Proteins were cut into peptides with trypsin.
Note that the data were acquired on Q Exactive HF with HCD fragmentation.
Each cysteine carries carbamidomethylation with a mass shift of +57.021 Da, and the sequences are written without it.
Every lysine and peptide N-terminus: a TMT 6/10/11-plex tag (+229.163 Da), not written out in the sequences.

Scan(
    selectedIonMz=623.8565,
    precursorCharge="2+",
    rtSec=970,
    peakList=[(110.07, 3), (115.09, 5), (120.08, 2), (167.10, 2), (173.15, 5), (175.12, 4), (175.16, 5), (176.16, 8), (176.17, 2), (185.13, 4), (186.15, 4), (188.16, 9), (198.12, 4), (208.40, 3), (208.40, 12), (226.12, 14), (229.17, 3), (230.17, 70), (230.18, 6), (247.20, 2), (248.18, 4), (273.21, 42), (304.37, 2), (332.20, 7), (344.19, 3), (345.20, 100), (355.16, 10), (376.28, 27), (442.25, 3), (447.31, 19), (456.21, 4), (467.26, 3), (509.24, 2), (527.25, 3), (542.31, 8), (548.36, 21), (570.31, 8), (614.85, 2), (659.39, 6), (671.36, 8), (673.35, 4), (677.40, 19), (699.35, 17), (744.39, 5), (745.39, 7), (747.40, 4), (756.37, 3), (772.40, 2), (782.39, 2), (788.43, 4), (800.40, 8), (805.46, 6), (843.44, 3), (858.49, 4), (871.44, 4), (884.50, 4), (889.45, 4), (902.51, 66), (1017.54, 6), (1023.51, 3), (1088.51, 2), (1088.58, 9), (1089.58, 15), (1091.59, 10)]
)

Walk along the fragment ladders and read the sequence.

For precursor m/z 623.8565 and charge 2+: neutral mass 1245.698 Da.

For the y series, read from the C-terminus and start from water plus a proton (19.018):
y1 376.28: +357.26 = K(+229.16)
y2 447.31: +71.03 = A
y3 548.36: +101.05 = T
y4 677.40: +129.04 = E
y5 805.46: +128.06 = Q
y6 902.51: +97.05 = P
Gap between the last y ion and the whole peptide (MH+): 344.20 = D with the terminal +229.16

The b series is read from the N-terminus and starts from a proton (1.007):
b1 345.20: +344.19 = D with the terminal +229.16
b2 442.25: +97.05 = P
b3 570.31: +128.06 = Q
b4 699.35: +129.04 = E
b5 800.40: +101.05 = T
b6 871.44: +71.04 = A
Step from the final b ion to the whole peptide (MH+ - H2O): 357.26 = K(+229.16)

For the matched peptide, DPQETAK, the calculated mass is 1245.697 Da.

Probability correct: 0.99
Assignments:
| m/z | ion |
|---|---|
| 198.12 | int. PQ-CO |
| 226.12 | int. PQ |
| 230.17 | tag ion |
| 345.20 | b1 |
| 355.16 | int. PQE |
| 376.28 | y1 |
| 442.25 | b2 |
| 447.31 | y2 |
| 456.21 | int. PQET |
| 527.25 | int. PQETA |
| 542.31 | a3 |
| 548.36 | y3 |
| 570.31 | b3 |
| 614.85 | prec-H2O²⁺ |
| 659.39 | y4-H2O |
| 671.36 | a4 |
| 677.40 | y4 |
| 699.35 | b4 |
| 772.40 | a5 |
| 782.39 | b5-H2O |
| 788.43 | y5-NH3 |
| 800.40 | b5 |
| 805.46 | y5 |
| 843.44 | a6 |
| 871.44 | b6 |
| 884.50 | y6-H2O |
| 902.51 | y6 |